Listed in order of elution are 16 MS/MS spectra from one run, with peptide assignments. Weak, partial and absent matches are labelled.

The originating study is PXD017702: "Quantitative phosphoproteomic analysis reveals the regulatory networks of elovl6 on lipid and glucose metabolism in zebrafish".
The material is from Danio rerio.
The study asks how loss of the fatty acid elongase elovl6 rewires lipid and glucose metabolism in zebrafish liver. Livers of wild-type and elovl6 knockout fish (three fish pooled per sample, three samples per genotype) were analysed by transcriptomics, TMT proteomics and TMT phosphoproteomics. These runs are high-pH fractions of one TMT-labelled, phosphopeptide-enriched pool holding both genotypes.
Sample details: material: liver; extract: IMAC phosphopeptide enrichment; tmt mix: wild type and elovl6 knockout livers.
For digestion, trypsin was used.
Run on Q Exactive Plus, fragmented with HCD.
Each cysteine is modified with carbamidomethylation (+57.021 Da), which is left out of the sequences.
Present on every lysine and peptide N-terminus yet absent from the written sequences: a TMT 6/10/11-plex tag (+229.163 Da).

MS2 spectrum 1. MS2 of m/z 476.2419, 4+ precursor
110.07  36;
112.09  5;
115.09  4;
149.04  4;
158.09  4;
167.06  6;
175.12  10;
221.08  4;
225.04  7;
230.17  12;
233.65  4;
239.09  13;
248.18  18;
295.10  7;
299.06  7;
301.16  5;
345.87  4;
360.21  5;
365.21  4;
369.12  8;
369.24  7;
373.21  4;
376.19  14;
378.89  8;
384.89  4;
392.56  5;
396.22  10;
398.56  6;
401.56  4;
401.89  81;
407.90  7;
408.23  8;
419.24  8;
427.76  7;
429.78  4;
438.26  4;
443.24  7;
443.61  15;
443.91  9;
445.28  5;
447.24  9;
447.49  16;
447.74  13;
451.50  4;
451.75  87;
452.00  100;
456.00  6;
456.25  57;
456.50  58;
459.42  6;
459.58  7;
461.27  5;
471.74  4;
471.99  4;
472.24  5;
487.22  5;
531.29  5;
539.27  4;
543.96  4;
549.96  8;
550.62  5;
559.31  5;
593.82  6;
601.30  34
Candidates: {"RPPFGHRGS[+79.9663]PQGGSR": "90%"}
Modifications: phosphorylation on S9; Molecular formula: C75[13C]4H126N28[15N]O24P; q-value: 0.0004; Protein's organism: Danio rerio; Residues whose order the peaks leave open: R1-H6, R7-G8, P10-Q11, G12-S14
Interpreted peaks:
110.07: immonium H
112.09: immonium R-NH3
158.09: y1-NH3
175.12: y1
230.17: tag ion
233.65: b2-NH3 2+
301.16: y6 2+
376.19: y4
378.89: b8 3+
451.75: p-H3PO4 4+
452.00: p-H3PO4 4+ M+1
461.27: b6 2+
471.74: p-H2O 4+
471.99: p-NH3 4+
472.24: p-NH3 4+ M+1
487.22: y5-NH3
539.27: y11-H3PO4 2+
559.31: b8-NH3 2+
601.30: y6

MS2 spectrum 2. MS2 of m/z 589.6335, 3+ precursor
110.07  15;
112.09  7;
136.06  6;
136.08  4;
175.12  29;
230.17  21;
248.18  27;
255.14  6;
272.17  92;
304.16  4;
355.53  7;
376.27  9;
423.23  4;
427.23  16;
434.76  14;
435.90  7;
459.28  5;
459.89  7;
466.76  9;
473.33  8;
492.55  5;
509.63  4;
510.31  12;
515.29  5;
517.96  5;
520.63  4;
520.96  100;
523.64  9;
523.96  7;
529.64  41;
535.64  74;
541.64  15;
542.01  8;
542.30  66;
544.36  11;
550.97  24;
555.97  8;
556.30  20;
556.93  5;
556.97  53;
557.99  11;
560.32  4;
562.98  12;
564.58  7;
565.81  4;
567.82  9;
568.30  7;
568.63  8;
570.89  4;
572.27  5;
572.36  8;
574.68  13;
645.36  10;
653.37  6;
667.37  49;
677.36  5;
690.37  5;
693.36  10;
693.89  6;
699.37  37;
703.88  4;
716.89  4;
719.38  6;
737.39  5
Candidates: {"GATIM[+15.9949]GRPTPTS[+79.9663]PR": "98%"}
Modifications: oxidation on M5 and phosphorylation on S12; Molecular formula: C68[13C]4H125N21[15N]O25PS; Protein's organism: Danio rerio; Residues whose order the peaks leave open: G1-T3, M5-R7, P10-S12
Interpreted peaks:
112.09: immonium R-NH3
175.12: y1
230.17: tag ion
255.14: y2-NH3
272.17: y2
459.28: b3
466.76: b7 2+
515.29: b8 2+
544.36: a4
556.97: p-H3PO4 3+
565.81: b9 2+
568.30: p-CH4SO 3+
568.63: p-CH4SO 3+ M+1
572.36: b4
699.37: b12-H3PO4 2+
737.39: y7-H3PO4

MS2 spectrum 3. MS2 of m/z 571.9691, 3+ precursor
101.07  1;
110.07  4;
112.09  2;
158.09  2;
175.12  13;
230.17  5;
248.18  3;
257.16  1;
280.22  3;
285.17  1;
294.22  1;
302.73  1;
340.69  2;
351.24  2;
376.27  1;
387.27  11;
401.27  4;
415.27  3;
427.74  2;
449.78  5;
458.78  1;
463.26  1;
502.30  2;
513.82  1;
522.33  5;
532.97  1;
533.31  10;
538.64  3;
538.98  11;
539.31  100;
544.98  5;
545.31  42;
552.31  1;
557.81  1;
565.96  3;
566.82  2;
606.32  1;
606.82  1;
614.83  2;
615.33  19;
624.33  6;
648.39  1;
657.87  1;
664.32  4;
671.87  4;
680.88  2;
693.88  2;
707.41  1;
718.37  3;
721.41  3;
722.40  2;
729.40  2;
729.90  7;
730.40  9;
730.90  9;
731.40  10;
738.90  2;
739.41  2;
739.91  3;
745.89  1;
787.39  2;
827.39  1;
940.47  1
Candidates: {"KNQS[+79.9663]SEDLVR": "95%"}
Modifications: phosphorylation on S4; Molecular formula: C63[13C]8H123N18[15N]2O26P; Protein's organism: Danio rerio; Residues whose order the peaks leave open: S5-E6, L8-V9
Interpreted peaks:
101.07: immonium Q
112.09: immonium R-NH3
158.09: y1-NH3
175.12: y1
230.17: tag ion
257.16: y2-NH3
294.22: b1 2+
351.24: b2 2+
387.27: y3
415.27: b3 2+
449.78: b4-H3PO4 2+
502.30: y4
539.31: p-H3PO4 3+
557.81: b6-H3PO4 2+
565.96: p-H2O 3+
615.33: b7-H3PO4 2+
664.32: b7 2+
671.87: b8-H3PO4 2+
718.37: y6
721.41: b9-H3PO4 2+
787.39: y7-H3PO4

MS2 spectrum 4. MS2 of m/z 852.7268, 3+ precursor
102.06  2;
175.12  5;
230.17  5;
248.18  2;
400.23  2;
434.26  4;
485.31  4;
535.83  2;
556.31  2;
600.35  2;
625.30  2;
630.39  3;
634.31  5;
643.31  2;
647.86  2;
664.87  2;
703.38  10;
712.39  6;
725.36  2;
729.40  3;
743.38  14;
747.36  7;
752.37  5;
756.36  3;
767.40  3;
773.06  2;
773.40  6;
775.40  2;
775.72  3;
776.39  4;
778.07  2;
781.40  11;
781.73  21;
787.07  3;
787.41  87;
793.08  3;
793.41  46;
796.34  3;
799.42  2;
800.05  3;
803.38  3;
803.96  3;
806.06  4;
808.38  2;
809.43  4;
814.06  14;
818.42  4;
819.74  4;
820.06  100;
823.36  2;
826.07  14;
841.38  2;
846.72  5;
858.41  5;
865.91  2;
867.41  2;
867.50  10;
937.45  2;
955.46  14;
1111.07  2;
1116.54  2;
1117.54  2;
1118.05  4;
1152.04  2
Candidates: {"LMRPAS[+79.9663]PESRS[+79.9663]PDTNQGPAR": "85%", "anything else": "15%"}
Modifications: phosphorylation on S6 and phosphorylation on S11; Molecular formula: C96[13C]4H169N32[15N]O39P2S; Protein's organism: Danio rerio; Residues whose order the peaks leave open: L1-R3, P4-S6, P7-S11, T14-Q16, G17-A19
Interpreted peaks:
102.06: immonium E
175.12: y1
230.17: tag ion
400.23: y4
434.26: b6-H3PO4 2+
625.30: y6-NH3
630.39: b3
634.31: y12-H3PO4 2+
725.36: y7-H2O
743.38: y7
747.36: y14-H3PO4 2+
752.37: b11-H3PO4 2+
796.34: y14 2+
820.06: p-H3PO4 3+
841.38: y8-NH3
846.72: p-H2O 3+
858.41: y8
867.50: b6-H3PO4
937.45: y9-H2O
955.46: y9

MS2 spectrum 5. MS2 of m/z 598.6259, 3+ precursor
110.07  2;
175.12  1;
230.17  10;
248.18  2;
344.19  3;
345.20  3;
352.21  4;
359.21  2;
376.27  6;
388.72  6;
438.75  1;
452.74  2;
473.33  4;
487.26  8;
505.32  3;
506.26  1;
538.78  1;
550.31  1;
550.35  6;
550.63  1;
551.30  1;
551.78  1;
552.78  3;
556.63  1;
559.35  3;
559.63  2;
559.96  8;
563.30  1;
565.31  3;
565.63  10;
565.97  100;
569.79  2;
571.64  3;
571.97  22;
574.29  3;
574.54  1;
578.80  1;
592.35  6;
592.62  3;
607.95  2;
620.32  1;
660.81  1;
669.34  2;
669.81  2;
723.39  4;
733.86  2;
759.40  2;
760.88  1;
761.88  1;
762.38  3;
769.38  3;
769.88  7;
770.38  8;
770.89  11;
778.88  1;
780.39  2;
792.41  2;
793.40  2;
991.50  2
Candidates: {"EGFGRQS[+79.9663]MSEK": "99%"}
Modifications: phosphorylation on S7; Molecular formula: C67[13C]8H123N18[15N]2O26PS; Residues whose order the peaks leave open: G2-F3
Interpreted peaks:
230.17: tag ion
359.21: b1
376.27: y1
388.72: b5 2+
452.74: b6 2+
487.26: b7-H3PO4 2+
505.32: y2
552.78: b8-H3PO4 2+
563.30: b3
565.97: p-H3PO4 3+
592.35: y3
592.62: p-H2O 3+
620.32: b4
660.81: b10-H3PO4 2+
669.34: y10-H3PO4 2+
723.39: y4
759.40: b5-NH3
792.41: y5-H3PO4

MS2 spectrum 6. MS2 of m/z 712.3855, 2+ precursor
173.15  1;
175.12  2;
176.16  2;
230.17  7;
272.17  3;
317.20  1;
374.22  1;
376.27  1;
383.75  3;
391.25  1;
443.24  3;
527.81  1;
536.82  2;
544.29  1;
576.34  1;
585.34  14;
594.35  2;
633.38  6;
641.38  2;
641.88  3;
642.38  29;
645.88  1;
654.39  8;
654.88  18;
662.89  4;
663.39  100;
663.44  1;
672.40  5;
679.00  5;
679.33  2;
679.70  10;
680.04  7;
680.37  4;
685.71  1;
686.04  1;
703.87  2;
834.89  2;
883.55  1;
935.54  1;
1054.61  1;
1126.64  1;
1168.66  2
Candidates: {"SGS[+79.9663]TAGLLRPR": "95%"}
Modifications: phosphorylation on S3; Molecular formula: C54[13C]4H104N18[15N]O20P; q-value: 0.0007; Protein's organism: Danio rerio; Residues whose order the peaks leave open: T4-R9
Interpreted peaks:
175.12: y1
230.17: tag ion
272.17: y2
317.20: b1
374.22: b2
443.24: b3-H3PO4
527.81: b9-H3PO4 2+
544.29: b4-H3PO4
576.34: b10-H3PO4 2+
663.39: p-H3PO4 2+
703.87: p-NH3 2+
883.55: y8
1054.61: b9-H3PO4

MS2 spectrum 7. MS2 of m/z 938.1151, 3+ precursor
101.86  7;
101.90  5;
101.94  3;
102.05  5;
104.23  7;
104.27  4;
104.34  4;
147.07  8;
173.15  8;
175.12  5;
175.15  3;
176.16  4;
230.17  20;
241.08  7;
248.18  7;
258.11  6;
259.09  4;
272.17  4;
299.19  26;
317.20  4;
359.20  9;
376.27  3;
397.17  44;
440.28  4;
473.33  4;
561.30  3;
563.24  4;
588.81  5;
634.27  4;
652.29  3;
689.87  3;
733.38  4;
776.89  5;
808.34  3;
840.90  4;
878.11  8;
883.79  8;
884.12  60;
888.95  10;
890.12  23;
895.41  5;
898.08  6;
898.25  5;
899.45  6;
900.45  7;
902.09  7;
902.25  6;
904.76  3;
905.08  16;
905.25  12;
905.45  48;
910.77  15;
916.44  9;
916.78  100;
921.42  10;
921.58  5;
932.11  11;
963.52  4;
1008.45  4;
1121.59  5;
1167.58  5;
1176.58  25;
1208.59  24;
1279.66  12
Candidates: {"S[+79.9663]PSASSISSM[+15.9949]SSVASSASCKPSR": "90%"}
Modifications: phosphorylation on S1 and oxidation on M10; Molecular formula: C104[13C]8H193N30[15N]2O45PS2; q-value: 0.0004; Protein's organism: Danio rerio; Residues whose order the peaks leave open: P2-A4, S5-M10, A14-S15, S16-A17, S18-K20, P21-S22
Interpreted peaks:
175.12: y1
230.17: tag ion
359.20: y3
397.17: b1
561.30: y8 2+
563.24: b3-H2O
634.27: b4-H2O
652.29: b4
689.87: y11 2+
733.38: y12 2+
776.89: y13 2+
808.34: b6-H2O
905.45: p-H3PO4 3+
916.78: p-CH4SO 3+
921.42: b7-H2O
932.11: p-H2O 3+
963.52: y6
1008.45: b8-H2O
1121.59: y8
1176.58: y22-CH4SO 2+
1208.59: y22 2+
1279.66: y10

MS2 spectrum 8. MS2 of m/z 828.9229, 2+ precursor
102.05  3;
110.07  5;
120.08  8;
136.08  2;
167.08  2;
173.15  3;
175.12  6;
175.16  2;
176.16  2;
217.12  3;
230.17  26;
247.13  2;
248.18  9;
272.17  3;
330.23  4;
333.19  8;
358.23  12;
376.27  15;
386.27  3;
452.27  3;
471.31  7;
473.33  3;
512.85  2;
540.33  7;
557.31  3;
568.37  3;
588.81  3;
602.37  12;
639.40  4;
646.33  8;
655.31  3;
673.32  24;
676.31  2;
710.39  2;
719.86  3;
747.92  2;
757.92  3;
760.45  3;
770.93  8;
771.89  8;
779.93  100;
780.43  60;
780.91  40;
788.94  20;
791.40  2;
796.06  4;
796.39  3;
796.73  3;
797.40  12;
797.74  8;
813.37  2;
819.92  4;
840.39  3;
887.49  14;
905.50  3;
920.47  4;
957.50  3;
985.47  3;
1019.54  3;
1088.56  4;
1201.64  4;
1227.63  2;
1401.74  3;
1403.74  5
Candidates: {"QLS[+79.9663]VCGTPEK": "99%"}
Modifications: phosphorylation on S3; Molecular formula: C62[13C]8H120N15[15N]2O24PS; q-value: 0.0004; Protein's organism: Danio rerio; Residues whose order the peaks leave open: G6-T7, P8-E9
Interpreted peaks:
102.05: immonium E
230.17: tag ion
330.23: a1
358.23: b1
376.27: y1
471.31: b2
540.33: b3-H3PO4
602.37: y3
639.40: b4-H3PO4
760.45: y5
779.93: p-H3PO4 2+
819.92: p-H2O 2+
920.47: y6
957.50: b7-H3PO4
1019.54: y7
1088.56: y8-H3PO4
1201.64: y9-H3PO4

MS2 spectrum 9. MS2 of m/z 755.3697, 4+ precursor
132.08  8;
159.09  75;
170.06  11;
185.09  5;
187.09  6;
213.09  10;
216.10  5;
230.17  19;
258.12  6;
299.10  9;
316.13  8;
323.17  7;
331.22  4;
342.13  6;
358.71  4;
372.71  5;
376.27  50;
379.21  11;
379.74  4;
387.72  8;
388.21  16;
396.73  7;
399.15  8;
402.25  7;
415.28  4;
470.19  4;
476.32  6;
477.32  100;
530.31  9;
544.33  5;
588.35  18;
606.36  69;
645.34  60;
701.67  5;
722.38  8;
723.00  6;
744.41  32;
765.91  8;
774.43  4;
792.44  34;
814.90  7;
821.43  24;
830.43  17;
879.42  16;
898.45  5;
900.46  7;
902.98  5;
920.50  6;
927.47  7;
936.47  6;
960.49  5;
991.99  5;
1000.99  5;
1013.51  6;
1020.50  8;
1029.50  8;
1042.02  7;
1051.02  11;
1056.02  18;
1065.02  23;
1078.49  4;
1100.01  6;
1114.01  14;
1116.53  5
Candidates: {"TAQDVS[+79.9663]STDGKEPDEGAWETK": "50%", "TAQDVSS[+79.9663]TDGKEPDEGAWETK": "40%", "TAQDVSST[+79.9663]DGKEPDEGAWETK": "5%"}
Localization is not certain.
Protein's organism: Danio rerio
Interpreted peaks under the best match:
159.09: immonium W
185.09: internal-PD-CO
213.09: internal-PD
230.17: tag ion
258.12: internal-AW
316.13: internal-WE
331.22: b1
342.13: internal-EPD
376.27: y1
387.72: y4-H2O 2+
388.21: y4-NH3 2+
396.73: y4 2+
399.15: internal-PDEG
402.25: b2
415.28: internal-GK
470.19: internal-PDEGA
477.32: y2
530.31: b3
544.33: internal-GKE
588.35: y3-H2O
606.36: y3
645.34: b4
744.41: b5
765.91: b11-H3PO4 2+
774.43: y4-H2O
792.44: y4
814.90: b11 2+
830.43: b12-H3PO4 2+
879.42: b12 2+
900.46: b7-H3PO4
902.98: y12 2+
920.50: y6
936.47: b14-H3PO4 2+
960.49: y13 2+
1000.99: b15-H3PO4 2+
1029.50: b16-H3PO4 2+
1065.02: b17-H3PO4 2+
1078.49: b16 2+
1114.01: b17 2+
1116.53: b9-H3PO4

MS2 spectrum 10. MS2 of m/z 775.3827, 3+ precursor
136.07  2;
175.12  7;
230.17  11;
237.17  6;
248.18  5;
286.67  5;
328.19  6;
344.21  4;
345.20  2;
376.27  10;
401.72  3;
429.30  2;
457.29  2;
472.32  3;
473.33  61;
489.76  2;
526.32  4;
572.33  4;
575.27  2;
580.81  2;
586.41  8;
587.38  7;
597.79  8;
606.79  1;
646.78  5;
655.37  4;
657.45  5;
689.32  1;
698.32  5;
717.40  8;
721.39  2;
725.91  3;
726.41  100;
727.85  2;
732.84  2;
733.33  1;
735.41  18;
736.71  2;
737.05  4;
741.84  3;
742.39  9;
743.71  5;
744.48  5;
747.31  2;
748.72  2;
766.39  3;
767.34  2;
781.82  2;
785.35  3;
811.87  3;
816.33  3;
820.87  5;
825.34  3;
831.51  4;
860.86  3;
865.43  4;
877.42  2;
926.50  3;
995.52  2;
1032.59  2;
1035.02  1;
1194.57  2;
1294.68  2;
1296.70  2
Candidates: {"RADT[+79.9663]FGGYDSNSSALPK": "99%"}
Modifications: phosphorylation on T4; Molecular formula: C92[13C]8H157N24[15N]2O35P; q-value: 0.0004; Protein's organism: Danio rerio; Residues whose order the peaks leave open: R1-D3, T4-D9, S10-N11
Interpreted peaks:
136.07: immonium Y
230.17: tag ion
237.17: y2 2+
286.67: b3 2+
328.19: b4-H3PO4 2+
376.27: y1
401.72: b5-H3PO4 2+
473.33: y2
572.33: b3
586.41: y3
597.79: b9-H3PO4 2+
646.78: b9 2+
655.37: b4-H3PO4
657.45: y4
698.32: b11-H3PO4 2+
741.84: b12-H3PO4 2+
744.48: y5
747.31: b11 2+
781.82: b12-H2O 2+
785.35: b13-H3PO4 2+
820.87: b14-H3PO4 2+
825.34: b13-H2O 2+
831.51: y6
860.86: b14-H2O 2+
877.42: b15-H3PO4 2+
1032.59: y8
1194.57: b9-H3PO4

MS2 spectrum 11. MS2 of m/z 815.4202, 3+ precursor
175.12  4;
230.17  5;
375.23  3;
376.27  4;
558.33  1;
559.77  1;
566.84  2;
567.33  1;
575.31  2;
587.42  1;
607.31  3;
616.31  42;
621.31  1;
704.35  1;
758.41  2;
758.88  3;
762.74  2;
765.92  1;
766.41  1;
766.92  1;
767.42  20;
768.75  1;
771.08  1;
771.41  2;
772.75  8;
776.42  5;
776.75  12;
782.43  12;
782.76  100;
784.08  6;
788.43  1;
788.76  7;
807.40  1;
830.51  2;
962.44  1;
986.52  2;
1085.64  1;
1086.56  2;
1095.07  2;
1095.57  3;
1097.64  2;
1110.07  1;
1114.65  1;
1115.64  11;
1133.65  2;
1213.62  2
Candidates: {"KS[+79.9663]SSLGDIREEEAELSR": "40%", "KSSS[+79.9663]LGDIREEEAELSR": "30%", "KSS[+79.9663]SLGDIREEEAELSR": "30%"}
Localization is not certain.
Protein's organism: Danio rerio
Interpreted peaks under the best match:
175.12: y1
230.17: tag ion
375.23: y3
558.33: b7-H3PO4 2+
559.77: y9 2+
575.31: y5
587.42: b1
607.31: b7 2+
616.31: y10 2+
704.35: y6
758.88: y13 2+
782.76: p-H3PO4 3+
830.51: b4-H3PO4
962.44: y8
986.52: b14-H3PO4 2+
1115.64: b7-H3PO4
1213.62: b7

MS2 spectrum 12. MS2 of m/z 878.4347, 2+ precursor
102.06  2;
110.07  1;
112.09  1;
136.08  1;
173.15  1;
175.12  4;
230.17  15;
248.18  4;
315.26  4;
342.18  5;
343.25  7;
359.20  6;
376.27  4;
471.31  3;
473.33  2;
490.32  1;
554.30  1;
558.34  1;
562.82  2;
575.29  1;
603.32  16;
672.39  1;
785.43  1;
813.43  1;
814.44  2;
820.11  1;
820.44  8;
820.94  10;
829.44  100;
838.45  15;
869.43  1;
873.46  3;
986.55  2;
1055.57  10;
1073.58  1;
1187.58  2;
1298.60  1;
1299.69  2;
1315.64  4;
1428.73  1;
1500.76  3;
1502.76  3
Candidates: {"IQSNSNLS[+79.9663]PFPSR": "99%"}
Modifications: phosphorylation on S8; Molecular formula: C70[13C]4H120N20[15N]O26P; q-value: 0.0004; Protein's organism: Danio rerio; Residues whose order the peaks leave open: S5-N6, P9-F10, P11-S12
Interpreted peaks:
112.09: immonium R-NH3
175.12: y1
230.17: tag ion
315.26: a1
342.18: y3-NH3
343.25: b1
359.20: y3
471.31: b2
558.34: b3
603.32: y5
672.39: b4
785.43: y7-H3PO4
829.44: p-H3PO4 2+
869.43: p-H2O 2+
873.46: b6
986.55: b7
1055.57: b8-H3PO4
1187.58: y11-H3PO4
1299.69: b10-H3PO4
1315.64: y12-H3PO4

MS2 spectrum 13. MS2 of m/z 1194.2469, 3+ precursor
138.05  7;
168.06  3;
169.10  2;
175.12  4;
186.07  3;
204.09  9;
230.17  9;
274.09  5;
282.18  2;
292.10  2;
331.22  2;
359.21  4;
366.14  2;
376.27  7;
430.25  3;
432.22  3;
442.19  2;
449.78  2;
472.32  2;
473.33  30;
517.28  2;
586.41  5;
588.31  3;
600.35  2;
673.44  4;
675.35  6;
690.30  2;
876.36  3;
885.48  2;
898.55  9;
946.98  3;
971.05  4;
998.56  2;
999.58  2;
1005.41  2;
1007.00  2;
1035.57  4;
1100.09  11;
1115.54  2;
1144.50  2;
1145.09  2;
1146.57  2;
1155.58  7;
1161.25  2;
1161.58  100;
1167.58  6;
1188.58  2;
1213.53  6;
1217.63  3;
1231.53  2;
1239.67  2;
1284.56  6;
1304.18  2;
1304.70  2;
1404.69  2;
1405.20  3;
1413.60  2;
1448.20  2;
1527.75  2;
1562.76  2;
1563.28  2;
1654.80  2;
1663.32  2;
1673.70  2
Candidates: {"EASASPLLNQTELKEEPLS[+79.9663]EGEEEAGER": "99%"}
Modifications: phosphorylation on S19; Molecular formula: C142[13C]8H245N36[15N]2O60P; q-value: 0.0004; Protein's organism: Danio rerio; Residues whose order the peaks leave open: P6-L7, N9-K14, P17-S19, G21-E22, A25-E27
Interpreted peaks:
175.12: y1
230.17: tag ion
331.22: a1
359.21: b1
430.25: b2
432.22: y4
517.28: b3
588.31: b4
675.35: b5
690.30: y6
876.36: y8
885.48: b7
971.05: b14 2+
998.56: b8
1005.41: y9
1007.00: y16-H3PO4 2+
1035.57: b15 2+
1100.09: b16 2+
1161.58: p-H3PO4 3+
1239.67: b19-H3PO4 2+
1284.56: y12-H3PO4
1304.18: b20-H3PO4 2+
1404.69: y23-H3PO4 2+
1405.20: y23-H3PO4 2+ M+1
1413.60: y13-H3PO4
1448.20: y24-H3PO4 2+
1562.76: y27-H3PO4 2+

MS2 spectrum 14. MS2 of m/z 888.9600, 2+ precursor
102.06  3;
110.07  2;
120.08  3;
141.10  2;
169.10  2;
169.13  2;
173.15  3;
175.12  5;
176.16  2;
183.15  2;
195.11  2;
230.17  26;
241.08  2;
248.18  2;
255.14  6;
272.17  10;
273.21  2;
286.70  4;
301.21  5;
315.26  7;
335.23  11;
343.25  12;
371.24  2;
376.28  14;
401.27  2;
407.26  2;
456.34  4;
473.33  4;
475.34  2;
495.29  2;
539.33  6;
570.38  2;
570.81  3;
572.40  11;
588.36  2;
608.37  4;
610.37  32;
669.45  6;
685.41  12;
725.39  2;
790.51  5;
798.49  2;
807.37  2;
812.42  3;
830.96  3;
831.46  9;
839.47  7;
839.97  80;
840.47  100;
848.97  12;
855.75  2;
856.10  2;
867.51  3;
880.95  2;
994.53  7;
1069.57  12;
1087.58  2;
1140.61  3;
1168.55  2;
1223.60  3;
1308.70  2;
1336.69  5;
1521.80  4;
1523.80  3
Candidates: {"ILNDLS[+79.9663]SDAPAVPR": "95%"}
Modifications: phosphorylation on S6; Molecular formula: C71[13C]4H127N19[15N]O27P; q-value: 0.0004; Protein's organism: Danio rerio; Residues whose order the peaks leave open: P10-A11
Interpreted peaks:
141.10: internal-AP-CO
169.10: internal-AP
175.12: y1
230.17: tag ion
255.14: y2-NH3
272.17: y2
315.26: a1
343.25: b1
371.24: y3
456.34: b2
539.33: y5
570.38: b3
610.37: y6
685.41: b4
725.39: y7
798.49: b5
812.42: y8
839.97: p-H3PO4 2+
840.47: p-H3PO4 2+ M+1
867.51: b6-H3PO4
994.53: y10-H3PO4
1069.57: b8-H3PO4
1140.61: b9-H3PO4
1223.60: y12-H3PO4
1308.70: b11-H3PO4
1336.69: y13-H3PO4

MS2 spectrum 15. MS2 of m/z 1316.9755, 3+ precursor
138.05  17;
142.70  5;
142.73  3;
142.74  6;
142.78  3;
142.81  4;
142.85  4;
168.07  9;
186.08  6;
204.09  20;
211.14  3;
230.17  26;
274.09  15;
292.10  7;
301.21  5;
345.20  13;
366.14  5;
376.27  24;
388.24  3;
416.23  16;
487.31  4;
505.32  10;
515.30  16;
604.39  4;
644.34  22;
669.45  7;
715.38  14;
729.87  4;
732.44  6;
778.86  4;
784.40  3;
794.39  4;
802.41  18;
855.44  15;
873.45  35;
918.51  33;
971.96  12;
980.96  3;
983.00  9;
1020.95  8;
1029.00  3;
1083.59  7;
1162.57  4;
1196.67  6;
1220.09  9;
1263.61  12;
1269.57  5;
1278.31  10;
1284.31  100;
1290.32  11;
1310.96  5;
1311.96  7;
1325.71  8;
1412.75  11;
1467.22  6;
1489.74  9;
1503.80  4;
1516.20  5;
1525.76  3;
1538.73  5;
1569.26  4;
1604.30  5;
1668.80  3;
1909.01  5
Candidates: {"DAVEASAPLLESPQSALPEEEARS[+79.9663]EDGEQVEK": "99%"}
Modifications: phosphorylation on S24; Molecular formula: C158[13C]8H269N40[15N]2O66P; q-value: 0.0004; Protein's organism: Danio rerio; Residues whose order the peaks leave open: P8-L9, P13-L17, P18-E21, A22-S24, E25-D26, G27-E28
Interpreted peaks:
211.14: internal-PL
230.17: tag ion
345.20: b1
376.27: y1
388.24: a2
416.23: b2
487.31: a3
505.32: y2
515.30: b3
604.39: y3
644.34: b4
715.38: b5
729.87: y11-H3PO4 2+
732.44: y4
778.86: y11 2+
784.40: b6-H2O
794.39: y12-H3PO4 2+
802.41: b6
855.44: b7-H2O
873.45: b7
918.51: y6
971.96: y15-H3PO4 2+
1020.95: y15 2+
1083.59: b9
1162.57: y8
1196.67: b10
1220.09: y20-H3PO4 2+
1263.61: y21-H3PO4 2+
1284.31: p-H3PO4 3+
1310.96: p-H2O 3+
1325.71: b11
1412.75: b12
1467.22: b26-H3PO4 2+
1489.74: y25-H3PO4 2+
1516.20: b26 2+
1538.73: y25 2+
1604.30: y28-H3PO4 2+
1668.80: y29-H3PO4 2+
1909.01: b17

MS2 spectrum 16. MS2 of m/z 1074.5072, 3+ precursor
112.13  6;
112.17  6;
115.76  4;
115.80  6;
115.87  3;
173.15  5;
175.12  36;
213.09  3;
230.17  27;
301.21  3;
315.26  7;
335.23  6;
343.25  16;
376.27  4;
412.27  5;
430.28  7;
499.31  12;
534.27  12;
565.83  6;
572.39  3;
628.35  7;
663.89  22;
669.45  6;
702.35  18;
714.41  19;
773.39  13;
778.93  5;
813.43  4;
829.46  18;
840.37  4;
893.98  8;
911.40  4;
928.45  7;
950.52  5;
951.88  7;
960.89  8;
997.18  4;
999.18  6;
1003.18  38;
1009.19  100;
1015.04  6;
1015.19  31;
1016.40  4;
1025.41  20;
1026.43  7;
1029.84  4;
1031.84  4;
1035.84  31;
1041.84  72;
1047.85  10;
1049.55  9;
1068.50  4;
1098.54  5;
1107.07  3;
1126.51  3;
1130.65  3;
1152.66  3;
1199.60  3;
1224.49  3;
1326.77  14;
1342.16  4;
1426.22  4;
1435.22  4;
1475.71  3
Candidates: {"LSS[+79.9663]ENADS[+79.9663]EIETETPVKAPAPFDR": "90%", "LS[+79.9663]SENADS[+79.9663]EIETETPVKAPAPFDR": "5%"}
Localization is not certain.
Modifications: phosphorylation on S3 and phosphorylation on S8; Molecular formula: C127[13C]8H217N31[15N]2O53P2; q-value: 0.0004; Protein's organism: Danio rerio; Residues whose order the peaks leave open: S3-N5, P15-V16, P19-A20, P21-D23
Interpreted peaks under the best match:
175.12: y1
230.17: tag ion
315.26: a1
343.25: b1
412.27: b2-H2O
430.28: b2
499.31: b3-H3PO4
534.27: y4
565.83: y8 2+
628.35: b4-H3PO4
663.89: y10 2+
702.35: y6
714.41: y11 2+
773.39: y7
778.93: y12 2+
813.43: b6-H3PO4
829.46: y13 2+
840.37: b5
893.98: y14 2+
911.40: b6
928.45: b7-H3PO4
950.52: y15 2+
1015.04: y16 2+
1026.43: b7
1041.84: p-H3PO4 3+
1049.55: y17-H3PO4 2+
1068.50: p-H2O 3+
1098.54: y17 2+
1107.07: y18-H3PO4 2+
1130.65: y8
1199.60: y20-H3PO4 2+
1224.49: b9-H3PO4
1326.77: y10